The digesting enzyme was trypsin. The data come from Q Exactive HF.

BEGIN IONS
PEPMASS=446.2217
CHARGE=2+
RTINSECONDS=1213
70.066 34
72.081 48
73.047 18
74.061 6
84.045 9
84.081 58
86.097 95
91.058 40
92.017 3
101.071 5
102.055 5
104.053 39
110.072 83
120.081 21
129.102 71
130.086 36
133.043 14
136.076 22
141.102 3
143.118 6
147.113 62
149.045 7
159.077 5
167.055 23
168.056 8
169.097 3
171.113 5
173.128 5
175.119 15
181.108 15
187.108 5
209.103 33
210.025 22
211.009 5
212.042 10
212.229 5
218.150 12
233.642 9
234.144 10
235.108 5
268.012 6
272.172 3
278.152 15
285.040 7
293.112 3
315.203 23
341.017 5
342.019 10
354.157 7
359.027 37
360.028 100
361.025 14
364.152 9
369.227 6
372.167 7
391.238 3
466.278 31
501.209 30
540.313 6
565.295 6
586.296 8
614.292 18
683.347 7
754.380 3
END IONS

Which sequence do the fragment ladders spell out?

The precursor has m/z 446.2217 and charge 2+, which gives a neutral mass of 890.429 Da.

y ladder (C-terminus first), start = water + proton (19.018):
y1 147.113: +128.095 = K
y2 278.152: +131.039 = M
y3 391.238: +113.086 = L/I
y5 683.347: +292.109 = a mass that would fit E + Y
y6 754.380: +71.033 = A
Last y ion to whole peptide (MH+): 137.06 = H

b ladder, read from the N-terminal end, beginning with a proton (1.007):
b2 209.103: +208.096 = a mass that would fit A + H
b3 372.167: +163.064 = Y
b4 501.209: +129.042 = E
b5 614.292: +113.083 = L/I
Subtracting water and the last b ion from MH+: 259.13 = a mass that would fit K + M

The match is HAYEIMK (calculated mass 890.432 Da). Telling L from I takes more than these masses.

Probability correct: 0.99
What each peak is: immonium L/I 86.10; immonium H 110.07; y1-18 129.10; y1 147.11; immonium K-17 84.08; immonium M 104.05; y1-17 130.09; b2 209.10; b4 501.21; immonium Y 136.08; b5 614.29; a2 181.11; y2 278.15; immonium E-18 84.05; internal AYE 364.15; a5 586.30; b3 372.17; b3-18 354.16; y5 683.35; immonium E 102.06; y3 391.24; y6 754.38